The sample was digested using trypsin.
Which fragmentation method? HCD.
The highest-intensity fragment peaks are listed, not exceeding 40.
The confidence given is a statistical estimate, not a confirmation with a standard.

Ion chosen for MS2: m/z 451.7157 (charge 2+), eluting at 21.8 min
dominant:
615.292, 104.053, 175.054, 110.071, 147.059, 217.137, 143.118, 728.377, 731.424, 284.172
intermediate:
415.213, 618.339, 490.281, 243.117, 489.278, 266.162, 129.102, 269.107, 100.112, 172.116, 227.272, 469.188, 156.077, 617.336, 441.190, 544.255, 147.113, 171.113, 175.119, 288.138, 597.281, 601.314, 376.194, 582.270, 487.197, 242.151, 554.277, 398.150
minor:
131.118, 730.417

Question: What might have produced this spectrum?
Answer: (carb)-MIAEMHK
Est. probability: 0.90
Other candidates: none found

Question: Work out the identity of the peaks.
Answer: Imm-M at 104.05, Imm-H at 110.07, y1-H2O at 129.10, a1 at 147.06, y1 at 147.11, b1 at 175.05, y2-H2O at 266.16, MH internal at 269.11, y2 at 284.17, b2 at 288.14, EMH internal at 398.15, y3 at 415.21, AEMH internal at 469.19, y4 at 544.26, y5-H2O at 597.28, y5 at 615.29, y6 at 728.38

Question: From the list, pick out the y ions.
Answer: y1, y2, y3, y4, y5 and y6.

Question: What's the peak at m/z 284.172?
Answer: Assignment for m/z 284.172: y2, i.e. the last 2 residues (HK), charge 1+.

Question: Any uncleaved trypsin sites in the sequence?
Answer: No missed sites.